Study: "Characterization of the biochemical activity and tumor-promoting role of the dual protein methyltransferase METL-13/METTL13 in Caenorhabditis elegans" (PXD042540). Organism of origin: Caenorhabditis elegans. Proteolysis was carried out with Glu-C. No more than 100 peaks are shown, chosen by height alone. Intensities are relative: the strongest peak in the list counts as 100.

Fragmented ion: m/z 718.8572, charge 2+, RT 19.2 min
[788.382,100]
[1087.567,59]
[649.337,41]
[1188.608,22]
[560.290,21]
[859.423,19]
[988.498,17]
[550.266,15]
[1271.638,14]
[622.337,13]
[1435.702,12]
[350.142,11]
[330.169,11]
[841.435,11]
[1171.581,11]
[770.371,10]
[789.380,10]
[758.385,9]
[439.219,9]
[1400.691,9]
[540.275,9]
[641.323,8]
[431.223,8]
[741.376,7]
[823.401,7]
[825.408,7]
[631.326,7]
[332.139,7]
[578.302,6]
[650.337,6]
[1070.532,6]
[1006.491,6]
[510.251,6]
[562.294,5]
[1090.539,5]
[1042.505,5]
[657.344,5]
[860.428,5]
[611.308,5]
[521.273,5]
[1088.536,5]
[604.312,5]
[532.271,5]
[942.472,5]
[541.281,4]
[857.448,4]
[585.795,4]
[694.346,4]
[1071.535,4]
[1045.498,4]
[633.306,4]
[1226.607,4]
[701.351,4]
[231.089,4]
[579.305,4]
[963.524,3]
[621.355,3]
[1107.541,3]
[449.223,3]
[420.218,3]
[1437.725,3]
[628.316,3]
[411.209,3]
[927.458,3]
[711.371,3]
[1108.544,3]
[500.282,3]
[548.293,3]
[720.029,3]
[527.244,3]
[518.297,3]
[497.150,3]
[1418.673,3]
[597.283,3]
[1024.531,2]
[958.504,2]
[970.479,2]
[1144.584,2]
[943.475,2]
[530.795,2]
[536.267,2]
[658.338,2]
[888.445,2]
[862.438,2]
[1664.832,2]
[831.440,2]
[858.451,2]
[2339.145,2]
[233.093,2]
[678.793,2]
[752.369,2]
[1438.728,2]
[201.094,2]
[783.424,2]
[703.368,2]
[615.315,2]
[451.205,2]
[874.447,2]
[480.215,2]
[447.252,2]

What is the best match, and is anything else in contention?
MVVTFAPQNVTTE [99%]

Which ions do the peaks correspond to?
332.139 [y3-H2O] | 431.223 [y4-H2O] | 449.223 [y4] | 560.290 [b5-H2O] | 578.302 [b5] | 579.305 [b5 13C] | 631.326 [b6-H2O] | 649.337 [b6] | 650.337 [b6 13C] | 770.371 [y7-H2O] | 788.382 [y7] | 789.380 [y7 13C] | 859.423 [y8] | 860.428 [y8 13C] | 874.447 [b8] | 970.479 [b9-H2O] | 988.498 [b9] | 1006.491 [y9] | 1070.532 [b10-NH3] | 1071.535 [b10-NH3 13C] | 1087.567 [b10] | 1107.541 [y10] | 1108.544 [y10 13C] | 1171.581 [b11-NH3] | 1188.608 [b11] | 1271.638 [b12-H2O]

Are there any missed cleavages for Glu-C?
No.

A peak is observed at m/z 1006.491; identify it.
What appears at m/z 1006.491 is y9, namely the last 9 residues (FAPQNVTTE), charge 1+.